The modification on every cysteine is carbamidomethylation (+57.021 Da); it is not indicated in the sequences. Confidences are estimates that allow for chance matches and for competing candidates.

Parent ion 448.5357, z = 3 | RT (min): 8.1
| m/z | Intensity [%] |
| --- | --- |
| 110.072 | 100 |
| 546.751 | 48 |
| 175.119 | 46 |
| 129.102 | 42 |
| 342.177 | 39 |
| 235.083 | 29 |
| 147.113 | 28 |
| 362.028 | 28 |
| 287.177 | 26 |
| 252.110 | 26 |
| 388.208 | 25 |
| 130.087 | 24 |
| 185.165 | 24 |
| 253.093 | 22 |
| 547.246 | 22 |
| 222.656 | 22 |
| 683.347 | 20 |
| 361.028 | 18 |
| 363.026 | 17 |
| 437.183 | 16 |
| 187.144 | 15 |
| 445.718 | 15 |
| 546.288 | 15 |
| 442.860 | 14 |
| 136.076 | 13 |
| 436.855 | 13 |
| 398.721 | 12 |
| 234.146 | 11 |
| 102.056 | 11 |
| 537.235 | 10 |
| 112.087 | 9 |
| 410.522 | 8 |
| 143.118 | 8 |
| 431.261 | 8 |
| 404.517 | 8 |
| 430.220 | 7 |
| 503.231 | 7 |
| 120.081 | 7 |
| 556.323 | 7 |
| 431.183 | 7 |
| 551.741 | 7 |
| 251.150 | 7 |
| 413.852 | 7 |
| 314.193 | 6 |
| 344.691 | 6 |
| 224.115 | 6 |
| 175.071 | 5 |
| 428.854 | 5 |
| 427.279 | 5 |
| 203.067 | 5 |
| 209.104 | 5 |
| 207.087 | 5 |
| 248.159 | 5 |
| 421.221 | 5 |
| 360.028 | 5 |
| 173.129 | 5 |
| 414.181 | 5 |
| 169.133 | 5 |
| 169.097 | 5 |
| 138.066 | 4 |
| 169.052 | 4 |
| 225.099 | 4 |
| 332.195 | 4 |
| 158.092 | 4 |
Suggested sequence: NHSDDSDELRR (firm)
Elemental formula: C51H82N20O23 | Monoisotopic mass: 1342.5862 Da | Mass error: -0.7 ppm | Share of listed intensity explained: 46% | Cleavages seen: 9 of 10 | Residues whose order the peaks leave open: L9-R10
Ions assigned:
m/z 102.056: imm E
m/z 110.072: imm H
m/z 112.087: imm R-NH3
m/z 158.092: y1-NH3
m/z 175.071: int(SD-CO)
m/z 175.119: y1
m/z 203.067: int(SD)
m/z 207.087: int(HS-H2O)
m/z 222.656: y3++
m/z 224.115: a2
m/z 225.099: int(HS)
m/z 235.083: b2-NH3
m/z 252.110: b2
m/z 287.177: y4++
m/z 314.193: y2-NH3
m/z 344.691: y5++
m/z 388.208: y6++
m/z 410.522: y10+++
m/z 427.279: y3-NH3
m/z 442.860: p-NH3+++
m/z 445.718: y7++
m/z 503.231: y8++
m/z 546.751: y9++
m/z 556.323: y4-NH3

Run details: The digestion used trypsin. The fragments were produced by HCD.